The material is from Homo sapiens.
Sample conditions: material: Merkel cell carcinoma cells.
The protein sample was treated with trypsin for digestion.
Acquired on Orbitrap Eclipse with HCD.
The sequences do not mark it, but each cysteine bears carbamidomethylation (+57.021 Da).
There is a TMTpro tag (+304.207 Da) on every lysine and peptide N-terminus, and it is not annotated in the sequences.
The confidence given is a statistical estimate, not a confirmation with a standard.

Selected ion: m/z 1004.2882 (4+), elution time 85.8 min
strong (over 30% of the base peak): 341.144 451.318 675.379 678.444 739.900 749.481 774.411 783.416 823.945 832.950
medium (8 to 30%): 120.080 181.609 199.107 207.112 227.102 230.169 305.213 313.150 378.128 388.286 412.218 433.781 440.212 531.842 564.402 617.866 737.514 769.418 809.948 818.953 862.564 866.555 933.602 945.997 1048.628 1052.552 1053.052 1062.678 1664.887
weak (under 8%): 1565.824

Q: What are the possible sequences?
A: KEPVGDDESVPENVLSFDDLTADALANLK
Probability correct: 0.99

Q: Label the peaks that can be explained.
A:
120.080  imm. F
199.107  int. EP-28
227.102  int. EP
305.213  cleaved tag
341.144  int. PEN
378.128  int. FDD
433.781  b(2)^2
440.212  int. VPEN
451.318  y(1)
531.842  b(4)^2
564.402  y(2)
617.866  b(6)^2
675.379  b(7)^2
678.444  y(3)
737.514  b(1)
739.900  b(8)^2
749.481  y(4)
774.411  b(9)-18^2
783.416  b(9)^2
823.945  b(10)-18^2
832.950  b(10)^2
862.564  y(5)
866.555  b(2)
933.602  y(6)
945.997  b(12)^2
1048.628  y(7)
1052.552  b(14)^2
1053.052  b(14)^2 isotope
1062.678  b(4)
1565.824  b(9)
1664.887  b(10)

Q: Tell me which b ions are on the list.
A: b1, b2, b4, b6, b7, b8, b9, b10, b12 and b14.

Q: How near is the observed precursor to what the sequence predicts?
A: The calculated m/z is 1004.2898, so the error is -1.6 ppm.

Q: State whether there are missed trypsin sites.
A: 1 missed, following K1.

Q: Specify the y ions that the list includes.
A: y1, y2, y3, y4, y5, y6 and y7.